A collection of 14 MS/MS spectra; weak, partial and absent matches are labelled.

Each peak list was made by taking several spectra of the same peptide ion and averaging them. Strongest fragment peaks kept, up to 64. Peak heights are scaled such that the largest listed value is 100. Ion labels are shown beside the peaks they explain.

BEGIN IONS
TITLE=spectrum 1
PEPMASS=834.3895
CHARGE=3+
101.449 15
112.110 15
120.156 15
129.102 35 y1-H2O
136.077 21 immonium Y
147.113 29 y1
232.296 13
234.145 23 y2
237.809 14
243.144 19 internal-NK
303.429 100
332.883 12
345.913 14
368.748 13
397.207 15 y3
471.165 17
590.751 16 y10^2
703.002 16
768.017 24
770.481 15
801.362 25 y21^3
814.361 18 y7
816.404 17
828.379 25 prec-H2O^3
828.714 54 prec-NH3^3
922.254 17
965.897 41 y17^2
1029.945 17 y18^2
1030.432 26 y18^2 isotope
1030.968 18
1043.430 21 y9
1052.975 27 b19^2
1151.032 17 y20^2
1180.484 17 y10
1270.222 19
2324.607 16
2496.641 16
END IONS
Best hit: VTNKKGNTSLYDHNDNTSDYSK
Confidence in the match: probable, 90%
Close rivals: nothing close
Molecular formula: C104H161N31O41
Share of listed intensity explained: 53%
Cleavages seen: 10 of 21

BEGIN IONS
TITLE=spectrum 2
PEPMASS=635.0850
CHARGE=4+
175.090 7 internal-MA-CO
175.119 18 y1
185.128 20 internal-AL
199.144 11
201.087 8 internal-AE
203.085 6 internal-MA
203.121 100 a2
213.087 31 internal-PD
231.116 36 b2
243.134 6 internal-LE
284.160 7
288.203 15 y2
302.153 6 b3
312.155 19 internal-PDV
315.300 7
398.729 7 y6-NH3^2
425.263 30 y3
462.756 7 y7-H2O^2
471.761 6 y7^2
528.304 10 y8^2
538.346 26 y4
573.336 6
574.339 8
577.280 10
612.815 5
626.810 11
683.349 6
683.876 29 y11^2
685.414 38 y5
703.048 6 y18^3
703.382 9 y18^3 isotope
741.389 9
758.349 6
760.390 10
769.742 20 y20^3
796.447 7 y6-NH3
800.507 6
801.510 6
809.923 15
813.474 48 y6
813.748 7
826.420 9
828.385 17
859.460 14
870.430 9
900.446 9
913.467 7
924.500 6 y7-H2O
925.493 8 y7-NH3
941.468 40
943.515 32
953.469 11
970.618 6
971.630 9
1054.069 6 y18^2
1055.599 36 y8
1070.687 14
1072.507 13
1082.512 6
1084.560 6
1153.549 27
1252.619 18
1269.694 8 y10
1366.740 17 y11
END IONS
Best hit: VMAEN[+0.9840]GRLN[+0.9840]ALPDVLEQFIHLR
Confidence in the match: secure, 99%
Close rivals: nothing close
Molecular formula: C112H181N31O34S
Share of listed intensity explained: 61%
Cleavages seen: 13 of 21

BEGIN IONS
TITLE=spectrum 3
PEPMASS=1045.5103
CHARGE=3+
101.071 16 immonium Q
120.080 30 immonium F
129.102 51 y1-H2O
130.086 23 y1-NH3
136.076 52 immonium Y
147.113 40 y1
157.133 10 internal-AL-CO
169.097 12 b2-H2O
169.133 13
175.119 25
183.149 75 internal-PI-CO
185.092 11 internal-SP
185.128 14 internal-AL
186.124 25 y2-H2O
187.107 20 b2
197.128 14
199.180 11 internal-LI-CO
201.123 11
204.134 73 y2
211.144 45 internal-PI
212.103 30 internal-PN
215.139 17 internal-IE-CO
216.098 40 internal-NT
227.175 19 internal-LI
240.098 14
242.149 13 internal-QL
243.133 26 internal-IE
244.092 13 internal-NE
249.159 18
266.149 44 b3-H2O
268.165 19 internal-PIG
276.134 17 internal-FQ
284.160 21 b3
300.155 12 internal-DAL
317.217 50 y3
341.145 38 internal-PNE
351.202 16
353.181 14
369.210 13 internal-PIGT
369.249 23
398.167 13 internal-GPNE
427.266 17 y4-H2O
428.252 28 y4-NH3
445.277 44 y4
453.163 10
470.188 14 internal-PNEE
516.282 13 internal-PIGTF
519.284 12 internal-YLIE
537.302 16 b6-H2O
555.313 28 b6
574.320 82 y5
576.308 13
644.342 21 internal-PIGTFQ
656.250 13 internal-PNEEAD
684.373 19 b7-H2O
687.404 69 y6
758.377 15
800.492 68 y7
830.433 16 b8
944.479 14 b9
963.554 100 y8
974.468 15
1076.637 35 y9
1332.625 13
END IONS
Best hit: VSPIGTFQNTDN[+0.9840]GPNEEADALYLIEQLGK
Confidence in the match: probable, 85%
Close rivals: VSPIGTFQNTDNGPN[+0.9840]EEADALYLIEQLGK [outside chance, 10%]
Molecular formula: C137H212N34O50
Share of listed intensity explained: 88%
Cleavages seen: 14 of 28

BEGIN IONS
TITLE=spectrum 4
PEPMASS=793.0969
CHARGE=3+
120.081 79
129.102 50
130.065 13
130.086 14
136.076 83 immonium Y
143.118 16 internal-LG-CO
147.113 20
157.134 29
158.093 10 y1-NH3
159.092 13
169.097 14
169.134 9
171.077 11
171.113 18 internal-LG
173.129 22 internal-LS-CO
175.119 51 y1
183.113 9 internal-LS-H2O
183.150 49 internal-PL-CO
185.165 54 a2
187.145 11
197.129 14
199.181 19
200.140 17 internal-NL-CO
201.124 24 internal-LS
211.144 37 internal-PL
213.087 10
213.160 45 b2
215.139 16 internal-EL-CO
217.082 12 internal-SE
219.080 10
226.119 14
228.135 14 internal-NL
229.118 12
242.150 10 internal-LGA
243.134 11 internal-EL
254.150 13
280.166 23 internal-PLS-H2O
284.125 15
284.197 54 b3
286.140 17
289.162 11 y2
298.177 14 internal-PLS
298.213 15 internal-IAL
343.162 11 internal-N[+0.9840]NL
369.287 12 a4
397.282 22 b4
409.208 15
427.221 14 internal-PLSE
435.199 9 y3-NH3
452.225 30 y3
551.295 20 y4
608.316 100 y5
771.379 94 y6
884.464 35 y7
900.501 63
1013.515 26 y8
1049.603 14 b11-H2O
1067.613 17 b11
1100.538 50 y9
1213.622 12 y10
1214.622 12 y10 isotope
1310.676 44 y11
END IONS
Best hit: VIALVN[+0.9840]NLGATPLSELYGVYNR
Confidence in the match: uncertain, 55%
Close rivals: VIALVNN[+0.9840]LGATPLSELYGVYNR [uncertain, 40%]

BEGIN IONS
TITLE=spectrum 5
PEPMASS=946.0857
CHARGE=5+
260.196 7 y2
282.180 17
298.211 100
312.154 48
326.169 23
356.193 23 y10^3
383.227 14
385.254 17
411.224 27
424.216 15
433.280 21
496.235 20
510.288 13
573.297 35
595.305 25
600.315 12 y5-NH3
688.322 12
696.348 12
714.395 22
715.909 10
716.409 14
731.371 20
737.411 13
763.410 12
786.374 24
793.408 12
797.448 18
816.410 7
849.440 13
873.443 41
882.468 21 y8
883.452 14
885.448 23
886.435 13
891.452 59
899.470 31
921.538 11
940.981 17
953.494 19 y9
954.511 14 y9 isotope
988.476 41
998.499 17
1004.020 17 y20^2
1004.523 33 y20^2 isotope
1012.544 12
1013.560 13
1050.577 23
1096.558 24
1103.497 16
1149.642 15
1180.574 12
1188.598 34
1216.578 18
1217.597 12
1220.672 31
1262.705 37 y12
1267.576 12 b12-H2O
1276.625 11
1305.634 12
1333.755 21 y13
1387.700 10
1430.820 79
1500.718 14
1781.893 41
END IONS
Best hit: VSFSYDGN[+0.9840]TVTLPVEIAEGLTAGQVGLPMGMSGIAPVLAGAHLEDLK
Confidence in the match: uncertain, 60%
Close rivals: nothing close

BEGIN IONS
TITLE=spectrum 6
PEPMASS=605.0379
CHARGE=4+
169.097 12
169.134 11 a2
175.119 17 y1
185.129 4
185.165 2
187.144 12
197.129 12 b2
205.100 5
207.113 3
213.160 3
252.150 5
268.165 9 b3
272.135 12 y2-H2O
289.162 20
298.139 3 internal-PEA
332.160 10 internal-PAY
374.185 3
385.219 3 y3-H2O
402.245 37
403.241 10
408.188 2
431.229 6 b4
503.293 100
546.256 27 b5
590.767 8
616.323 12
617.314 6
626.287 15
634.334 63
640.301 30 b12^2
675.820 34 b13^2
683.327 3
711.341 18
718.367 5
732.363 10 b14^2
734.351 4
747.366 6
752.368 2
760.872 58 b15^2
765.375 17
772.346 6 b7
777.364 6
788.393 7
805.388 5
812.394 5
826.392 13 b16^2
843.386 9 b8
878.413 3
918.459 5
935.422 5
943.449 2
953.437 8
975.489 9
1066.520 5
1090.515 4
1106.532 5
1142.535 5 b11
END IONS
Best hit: VPAYDPEAVAEHAIGMMMTLN[+0.9840]R
Confidence in the match: secure, 98%
Close rivals: nothing close
Molecular formula: C104H165N27O33S3
Share of listed intensity explained: 38%
Cleavages seen: 13 of 21

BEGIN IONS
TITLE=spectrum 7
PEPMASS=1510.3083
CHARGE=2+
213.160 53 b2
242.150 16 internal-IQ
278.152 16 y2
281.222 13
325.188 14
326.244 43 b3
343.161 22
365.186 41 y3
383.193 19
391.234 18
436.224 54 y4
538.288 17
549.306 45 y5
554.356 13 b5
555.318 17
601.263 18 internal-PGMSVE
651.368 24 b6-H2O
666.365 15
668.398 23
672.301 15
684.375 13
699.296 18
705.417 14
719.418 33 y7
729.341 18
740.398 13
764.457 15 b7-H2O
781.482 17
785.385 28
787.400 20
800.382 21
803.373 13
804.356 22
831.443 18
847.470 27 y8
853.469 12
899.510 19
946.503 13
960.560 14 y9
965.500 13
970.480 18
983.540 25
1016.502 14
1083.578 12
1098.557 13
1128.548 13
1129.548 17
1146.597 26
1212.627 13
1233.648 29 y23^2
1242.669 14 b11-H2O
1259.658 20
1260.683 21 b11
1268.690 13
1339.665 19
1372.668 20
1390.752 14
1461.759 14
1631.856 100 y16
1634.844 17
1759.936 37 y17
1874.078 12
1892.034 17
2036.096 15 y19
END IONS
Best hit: VLLLDN[+0.9840]LSDYIKPGMSVEAIQGIIASMK
Confidence in the match: secure, 99%
Close rivals: nothing close
Molecular formula: C135H227N31O42S2
Share of listed intensity explained: 46%
Cleavages seen: 13 of 27

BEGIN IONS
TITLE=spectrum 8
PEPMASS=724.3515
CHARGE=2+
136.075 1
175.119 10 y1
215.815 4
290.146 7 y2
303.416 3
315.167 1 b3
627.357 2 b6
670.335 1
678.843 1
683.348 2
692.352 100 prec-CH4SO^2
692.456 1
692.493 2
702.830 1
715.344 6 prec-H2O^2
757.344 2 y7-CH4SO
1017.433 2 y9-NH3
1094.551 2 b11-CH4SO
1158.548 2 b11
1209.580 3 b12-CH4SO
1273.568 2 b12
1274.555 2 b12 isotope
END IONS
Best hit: VTNVGRPSM[+15.9949]AEDR
Confidence in the match: probable, 90%
Close rivals: nothing close
Molecular formula: C57H98N20O22S
Share of listed intensity explained: 89%
Cleavages seen: 4 of 12

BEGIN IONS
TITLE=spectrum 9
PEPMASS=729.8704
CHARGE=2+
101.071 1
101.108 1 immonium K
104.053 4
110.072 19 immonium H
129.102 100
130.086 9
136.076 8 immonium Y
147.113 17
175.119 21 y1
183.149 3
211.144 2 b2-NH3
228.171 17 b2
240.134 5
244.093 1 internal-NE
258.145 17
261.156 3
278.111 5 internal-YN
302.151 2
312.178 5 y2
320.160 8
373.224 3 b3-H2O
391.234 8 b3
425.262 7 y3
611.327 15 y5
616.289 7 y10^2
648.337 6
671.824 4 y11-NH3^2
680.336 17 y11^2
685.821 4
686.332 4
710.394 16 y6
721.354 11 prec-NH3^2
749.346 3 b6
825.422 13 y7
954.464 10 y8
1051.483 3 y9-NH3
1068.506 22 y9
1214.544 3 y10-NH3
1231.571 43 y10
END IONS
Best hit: VKYNEDVGELHR
Confidence in the match: secure, 99%
Close rivals: nothing close
Molecular formula: C63H99N19O21
Share of listed intensity explained: 59%
Cleavages seen: 10 of 11

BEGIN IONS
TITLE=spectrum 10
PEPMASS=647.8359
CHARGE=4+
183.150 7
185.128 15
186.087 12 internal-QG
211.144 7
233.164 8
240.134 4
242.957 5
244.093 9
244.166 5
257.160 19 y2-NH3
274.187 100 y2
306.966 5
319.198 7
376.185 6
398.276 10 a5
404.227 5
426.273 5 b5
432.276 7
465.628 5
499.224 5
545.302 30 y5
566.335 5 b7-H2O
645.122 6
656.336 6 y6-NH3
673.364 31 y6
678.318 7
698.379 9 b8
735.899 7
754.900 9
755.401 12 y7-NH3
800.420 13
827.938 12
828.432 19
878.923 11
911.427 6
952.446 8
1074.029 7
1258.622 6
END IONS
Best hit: VGVGLGTNYEEWLRQNVQGVDVR
Confidence in the match: uncertain, 60%
Close rivals: nothing close

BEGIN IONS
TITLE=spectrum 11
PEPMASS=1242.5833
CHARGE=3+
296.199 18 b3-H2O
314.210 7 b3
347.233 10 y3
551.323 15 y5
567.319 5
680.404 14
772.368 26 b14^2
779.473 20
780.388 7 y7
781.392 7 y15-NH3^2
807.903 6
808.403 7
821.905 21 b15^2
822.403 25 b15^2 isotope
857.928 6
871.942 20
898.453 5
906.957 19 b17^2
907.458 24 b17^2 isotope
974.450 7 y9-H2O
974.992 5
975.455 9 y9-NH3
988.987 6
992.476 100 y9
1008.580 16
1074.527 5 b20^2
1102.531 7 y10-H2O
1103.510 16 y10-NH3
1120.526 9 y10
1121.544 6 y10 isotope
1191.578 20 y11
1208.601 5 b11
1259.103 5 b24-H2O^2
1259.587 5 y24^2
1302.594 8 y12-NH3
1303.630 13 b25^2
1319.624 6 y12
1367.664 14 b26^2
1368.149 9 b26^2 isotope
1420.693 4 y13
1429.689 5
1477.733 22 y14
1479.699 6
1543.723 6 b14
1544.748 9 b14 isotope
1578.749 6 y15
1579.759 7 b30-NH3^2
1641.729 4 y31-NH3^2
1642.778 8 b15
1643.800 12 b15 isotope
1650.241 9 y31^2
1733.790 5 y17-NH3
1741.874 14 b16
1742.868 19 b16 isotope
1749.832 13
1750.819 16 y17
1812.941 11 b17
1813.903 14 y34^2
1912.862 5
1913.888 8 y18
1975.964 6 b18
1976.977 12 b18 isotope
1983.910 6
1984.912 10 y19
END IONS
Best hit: VTLLGDYAHTHGYDVVAYGN[+0.9840]TGTQAQPDNDGFLSK
Confidence in the match: secure, 99%
Close rivals: nothing close
Molecular formula: C164H241N43O57
Share of listed intensity explained: 81%
Cleavages seen: 19 of 34

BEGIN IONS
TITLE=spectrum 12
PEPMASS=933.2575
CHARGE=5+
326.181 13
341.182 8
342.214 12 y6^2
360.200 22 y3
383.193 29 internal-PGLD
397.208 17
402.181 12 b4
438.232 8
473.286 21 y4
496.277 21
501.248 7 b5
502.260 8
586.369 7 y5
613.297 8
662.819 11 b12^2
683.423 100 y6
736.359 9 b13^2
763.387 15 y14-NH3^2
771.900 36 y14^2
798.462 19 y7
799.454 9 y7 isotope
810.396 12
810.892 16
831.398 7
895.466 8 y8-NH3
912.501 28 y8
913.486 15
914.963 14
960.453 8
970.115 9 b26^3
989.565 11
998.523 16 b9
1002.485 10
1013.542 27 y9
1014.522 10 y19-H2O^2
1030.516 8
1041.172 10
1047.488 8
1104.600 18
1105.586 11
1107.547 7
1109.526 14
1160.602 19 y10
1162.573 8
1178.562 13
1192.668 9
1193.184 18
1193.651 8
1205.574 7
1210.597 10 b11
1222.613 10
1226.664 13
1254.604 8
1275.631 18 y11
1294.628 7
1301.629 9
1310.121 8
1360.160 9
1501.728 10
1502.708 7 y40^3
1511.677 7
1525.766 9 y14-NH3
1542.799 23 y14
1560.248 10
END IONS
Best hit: VGNMVLNRNPDNFFAEN[+0.9840]EQAAFHPGHIVPGLDFTNDPLLQGR
Confidence in the match: favoured, 80%
Close rivals: VGNMVLNRNPDN[+0.9840]FFAENEQAAFHPGHIVPGLDFTNDPLLQGR [outside chance, 10%]

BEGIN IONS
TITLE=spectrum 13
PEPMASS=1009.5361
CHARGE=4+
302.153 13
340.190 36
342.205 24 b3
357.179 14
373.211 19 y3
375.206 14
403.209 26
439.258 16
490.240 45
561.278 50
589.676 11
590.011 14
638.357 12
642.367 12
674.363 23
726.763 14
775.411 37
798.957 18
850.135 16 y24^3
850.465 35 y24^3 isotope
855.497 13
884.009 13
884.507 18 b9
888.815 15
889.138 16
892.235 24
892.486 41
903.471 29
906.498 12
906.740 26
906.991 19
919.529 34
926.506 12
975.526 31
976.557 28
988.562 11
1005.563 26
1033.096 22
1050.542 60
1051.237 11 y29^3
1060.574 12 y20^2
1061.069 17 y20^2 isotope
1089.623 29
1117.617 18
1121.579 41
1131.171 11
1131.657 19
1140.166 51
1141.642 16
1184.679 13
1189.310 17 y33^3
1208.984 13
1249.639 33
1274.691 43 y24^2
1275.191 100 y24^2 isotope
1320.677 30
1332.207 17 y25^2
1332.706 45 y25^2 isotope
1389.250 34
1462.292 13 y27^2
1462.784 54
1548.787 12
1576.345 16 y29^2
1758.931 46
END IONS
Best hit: VEIAGPGFIN[+0.9840]IFLDPAFLAEHVQQALASDRLGVATPEK
Confidence in the match: outside chance, 20%
Close rivals: VEIAGPGFINIFLDPAFLAEHVQ[+0.9840]QALASDRLGVATPEK [outside chance, 20%]; VEIAGPGFINIFLDPAFLAEHVQQ[+0.9840]ALASDRLGVATPEK [outside chance, 20%]

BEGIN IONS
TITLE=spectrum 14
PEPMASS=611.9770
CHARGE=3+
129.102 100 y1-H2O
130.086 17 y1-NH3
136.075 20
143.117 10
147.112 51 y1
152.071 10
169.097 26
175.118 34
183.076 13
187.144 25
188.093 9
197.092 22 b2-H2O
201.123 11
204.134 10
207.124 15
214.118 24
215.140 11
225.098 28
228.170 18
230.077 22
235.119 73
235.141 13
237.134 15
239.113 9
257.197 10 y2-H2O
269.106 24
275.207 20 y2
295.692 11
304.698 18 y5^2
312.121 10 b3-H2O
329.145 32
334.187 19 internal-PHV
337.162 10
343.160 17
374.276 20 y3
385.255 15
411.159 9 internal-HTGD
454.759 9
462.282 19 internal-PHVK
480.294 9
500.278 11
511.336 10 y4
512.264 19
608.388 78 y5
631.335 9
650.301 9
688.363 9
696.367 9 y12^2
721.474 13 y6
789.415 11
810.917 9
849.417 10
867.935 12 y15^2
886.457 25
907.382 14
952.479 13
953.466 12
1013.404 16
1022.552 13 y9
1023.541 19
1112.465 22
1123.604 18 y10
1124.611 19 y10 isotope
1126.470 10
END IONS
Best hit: VN[+0.9840]DIMHTGDEIPHVKK
Confidence in the match: secure, 99%
Close rivals: nothing close
Molecular formula: C79H128N22O26S
Share of listed intensity explained: 40%
Cleavages seen: 10 of 15

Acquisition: The sample comes from Escherichia coli. Fragmentation method: HCD.